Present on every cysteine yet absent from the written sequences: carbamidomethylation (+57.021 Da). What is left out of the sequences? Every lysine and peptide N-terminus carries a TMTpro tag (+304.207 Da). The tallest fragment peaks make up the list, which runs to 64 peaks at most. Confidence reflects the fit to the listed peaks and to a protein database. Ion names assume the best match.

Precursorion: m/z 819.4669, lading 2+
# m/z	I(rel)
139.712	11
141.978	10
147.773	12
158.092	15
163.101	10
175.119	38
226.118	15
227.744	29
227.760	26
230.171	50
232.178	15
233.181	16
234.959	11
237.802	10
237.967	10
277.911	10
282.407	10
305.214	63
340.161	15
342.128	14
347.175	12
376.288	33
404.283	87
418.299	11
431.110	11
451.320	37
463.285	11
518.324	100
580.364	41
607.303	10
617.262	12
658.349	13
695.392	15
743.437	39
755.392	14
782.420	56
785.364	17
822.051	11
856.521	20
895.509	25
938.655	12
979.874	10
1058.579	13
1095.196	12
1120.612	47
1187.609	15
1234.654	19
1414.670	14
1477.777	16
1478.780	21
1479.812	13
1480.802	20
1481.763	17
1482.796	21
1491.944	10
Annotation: 451.320: y1; 580.364: y2; 695.392: y3; 782.420: y4; 895.509: y5; 1120.612: y7; 1234.654: y8; 404.283: b1; 518.324: b2; 743.437: b4; 856.521: b5; 1058.579: b7; 1187.609: b8; 376.288: a1; 226.118: int(PQ); 340.161: int(NPQ); 305.214: cleaved tag
Top candidate: VNPQISDEK
ID confidence: strong, 90%
Other contenders: none found
Modifications: only the fixed ones
Chemical formula: C59[13C]14H122N14[15N]4O23
Monoisotopic mass: 1636.9281 Da
Error: -5.4 ppm
Share of listed intensity explained: 52%
Bond coverage: 7 of 8
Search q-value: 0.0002
Source protein: DNA (cytosine-5)-methyltransferase 1 (DNMT1, P26358)
Precursor neutral mass: 1636.919 Da
Residues the ladder does not order: P3-Q4

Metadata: Sample source (organism): Homo sapiens. Conditions of this sample: material: cells. Proteolytic enzyme: trypsin. Peptides were fragmented with HCD.